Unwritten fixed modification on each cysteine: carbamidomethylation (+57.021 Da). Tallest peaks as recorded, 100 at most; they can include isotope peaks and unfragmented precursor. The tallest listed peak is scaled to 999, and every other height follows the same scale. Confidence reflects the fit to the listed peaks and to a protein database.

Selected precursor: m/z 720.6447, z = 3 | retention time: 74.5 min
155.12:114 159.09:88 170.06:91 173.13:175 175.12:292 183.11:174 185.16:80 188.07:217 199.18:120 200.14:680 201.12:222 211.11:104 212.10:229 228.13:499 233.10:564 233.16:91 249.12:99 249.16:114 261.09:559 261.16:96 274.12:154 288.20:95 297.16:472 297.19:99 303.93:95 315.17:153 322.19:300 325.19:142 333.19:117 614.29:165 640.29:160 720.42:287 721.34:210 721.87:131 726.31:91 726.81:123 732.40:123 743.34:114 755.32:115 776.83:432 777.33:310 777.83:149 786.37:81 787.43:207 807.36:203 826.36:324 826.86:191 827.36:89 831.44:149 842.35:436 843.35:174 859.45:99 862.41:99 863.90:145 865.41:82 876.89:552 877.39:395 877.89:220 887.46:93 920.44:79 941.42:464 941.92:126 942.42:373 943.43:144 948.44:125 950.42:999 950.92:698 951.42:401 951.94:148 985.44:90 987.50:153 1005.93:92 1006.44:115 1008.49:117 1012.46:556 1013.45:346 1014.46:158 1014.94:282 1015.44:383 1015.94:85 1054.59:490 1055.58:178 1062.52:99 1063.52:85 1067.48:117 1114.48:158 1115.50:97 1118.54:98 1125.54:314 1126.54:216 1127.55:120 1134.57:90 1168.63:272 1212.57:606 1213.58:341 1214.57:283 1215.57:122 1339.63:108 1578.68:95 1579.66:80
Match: MEFTVTSLDENQEYEFR and a sodium ion in place of a proton (+21.982 Da), position not fixed by the fragments (prob. 0.90)
Protein: Titin (Ttn, A2ASS6)
Neutral mass: 2158.912 Da
Peak assignments: y1 at 175.12; a2 at 233.10; b2 at 261.09; y2 at 322.19; y4 at 614.29; y11++ at 726.31; y11++ isotope at 726.81; y5 at 743.34; y12++ at 776.83; y12++ isotope at 777.33; y12++ 2nd isotope at 777.83; y13++ at 826.36; y13++ isotope at 826.86; y13++ 2nd isotope at 827.36; y14++ at 876.89; y14++ isotope at 877.39; y14++ 2nd isotope at 877.89; y15-H2O++ at 941.42; y15-H2O++ isotope at 941.92; y15++ at 950.42; y15++ isotope at 950.92; y15++ 2nd isotope at 951.42; y7 at 985.44; y16-H2O++ at 1005.93; y16++ at 1014.94; y16++ isotope at 1015.44; y16++ 2nd isotope at 1015.94; y8 at 1114.48

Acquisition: The sample derives from Mus musculus. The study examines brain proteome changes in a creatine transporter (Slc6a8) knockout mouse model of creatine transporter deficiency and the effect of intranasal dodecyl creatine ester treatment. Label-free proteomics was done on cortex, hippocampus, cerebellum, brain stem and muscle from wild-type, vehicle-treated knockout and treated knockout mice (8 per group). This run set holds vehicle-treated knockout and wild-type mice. Enzyme: trypsin. The peptide ions were fragmented by HCD; the mass spectrometer was Q Exactive HF.